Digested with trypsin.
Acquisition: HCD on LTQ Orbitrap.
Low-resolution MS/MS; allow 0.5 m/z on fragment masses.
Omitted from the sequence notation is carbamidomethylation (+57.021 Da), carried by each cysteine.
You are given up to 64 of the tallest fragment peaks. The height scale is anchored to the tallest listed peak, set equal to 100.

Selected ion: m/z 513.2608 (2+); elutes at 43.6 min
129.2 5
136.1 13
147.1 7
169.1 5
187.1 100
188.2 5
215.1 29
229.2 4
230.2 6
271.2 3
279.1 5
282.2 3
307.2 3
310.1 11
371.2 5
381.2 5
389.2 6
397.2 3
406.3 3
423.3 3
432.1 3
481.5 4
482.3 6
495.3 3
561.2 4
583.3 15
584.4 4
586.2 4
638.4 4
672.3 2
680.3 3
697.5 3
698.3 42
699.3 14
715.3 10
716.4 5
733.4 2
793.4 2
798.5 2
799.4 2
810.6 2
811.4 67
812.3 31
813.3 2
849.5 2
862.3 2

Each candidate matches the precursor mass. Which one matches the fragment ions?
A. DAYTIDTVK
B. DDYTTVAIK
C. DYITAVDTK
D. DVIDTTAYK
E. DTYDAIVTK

D. Looking at matched b and y ions, we get 2 for A, 2 for B, 2 for C, 10 for D and 2 for E.

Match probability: 0.99
Peak labels: 147.1 [y_1], 381.2 [y_3], 482.3 [y_4], 583.3 [y_5], 698.3 [y_6], 811.4 [y_7], 406.3 [y_7++], 215.1 [b_2], 716.4 [b_7], 680.3 [y_6-H2O], 793.4 [y_7-H2O], 187.1 [a_2], 310.1 [y_2 or b_3-H2O], 136.1 [imm. Y], 584.4 [y_5 M+1], 699.3 [y_6 M+1], 812.3 [y_7 M+1]